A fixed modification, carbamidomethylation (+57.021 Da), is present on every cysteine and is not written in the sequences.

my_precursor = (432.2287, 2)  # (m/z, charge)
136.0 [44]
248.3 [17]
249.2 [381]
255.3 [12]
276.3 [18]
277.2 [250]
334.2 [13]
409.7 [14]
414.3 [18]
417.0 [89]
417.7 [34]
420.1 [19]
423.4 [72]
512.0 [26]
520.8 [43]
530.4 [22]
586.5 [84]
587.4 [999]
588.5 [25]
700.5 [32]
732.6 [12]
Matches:
#1 YLGGFNGK(+8) [favoured]
Fragment ions:
249.2  a2
277.2  b2
334.2  b3
423.4  prec-H2O^2+
530.4  y5
587.4  y6
588.5  y6 isotope
700.5  y7

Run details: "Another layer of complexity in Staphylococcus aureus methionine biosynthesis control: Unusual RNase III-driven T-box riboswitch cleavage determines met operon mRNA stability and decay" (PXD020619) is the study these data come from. organism=Staphylococcus aureus subsp. aureus str. Newman. Proteins were cut into peptides with trypsin. The method of fragmentation was CID. Low-resolution MS/MS; allow 0.5 m/z on fragment masses.